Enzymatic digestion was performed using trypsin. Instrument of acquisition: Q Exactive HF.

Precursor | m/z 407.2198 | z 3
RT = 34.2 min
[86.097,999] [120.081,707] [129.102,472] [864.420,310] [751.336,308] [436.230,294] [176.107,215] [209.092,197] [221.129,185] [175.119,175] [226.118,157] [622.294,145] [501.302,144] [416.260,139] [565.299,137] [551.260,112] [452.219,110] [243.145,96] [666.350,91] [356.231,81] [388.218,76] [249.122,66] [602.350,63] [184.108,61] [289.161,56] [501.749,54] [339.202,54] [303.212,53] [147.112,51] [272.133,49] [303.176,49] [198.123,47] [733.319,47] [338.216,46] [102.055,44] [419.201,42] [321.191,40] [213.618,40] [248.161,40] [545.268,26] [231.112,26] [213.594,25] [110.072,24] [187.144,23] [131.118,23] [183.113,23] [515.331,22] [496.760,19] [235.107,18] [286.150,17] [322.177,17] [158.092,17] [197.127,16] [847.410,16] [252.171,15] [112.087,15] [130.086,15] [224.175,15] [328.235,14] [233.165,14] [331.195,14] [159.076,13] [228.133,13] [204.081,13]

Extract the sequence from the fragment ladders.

The 3+ precursor at m/z 407.2198 corresponds to a neutral mass of 1218.638 Da.

The y ladder begins at 19.018 (water plus a proton) and is read from the C-terminus:
y1 175.119: +156.101 = R
y2 289.161: +114.042 = N
y3 436.230: +147.069 = F
y4 551.260: +115.030 = D
y5 622.294: +71.034 = A
y6 751.336: +129.042 = E
y7 864.420: +113.084 = L/I
End of the y ladder to MH+: 355.22 = unidentified residues

b ions: N-terminus first, starting mass one proton (1.007):
b2 228.133: +227.126 = possibly A + R, or L/I + N, or Q + V
b3 356.231: +128.098 = K

Together the steps give {227.126}KLEADFNR, with each open stretch written as its mass. Each L may be isoleucine.

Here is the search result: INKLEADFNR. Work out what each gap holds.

IN accounts for the 227.126 gap (calc. 227.127).
Peptide mass: 1218.636 Da (calculated).

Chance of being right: 99%
Peak annotations:
175.119 y1
289.161 y2
436.230 y3
551.260 y4
622.294 y5
751.336 y6
864.420 y7
496.760 y8^2+
228.133 b2
356.231 b3
158.092 y1-NH3
272.133 y2-NH3
419.201 y3-NH3
733.319 y6-H2O
545.268 y9-NH3^2+
338.216 b3-H2O
339.202 b3-NH3
328.235 a3
243.145 internal NK
86.097 imm L/I
102.055 imm E
112.087 imm R-NH3
120.081 imm F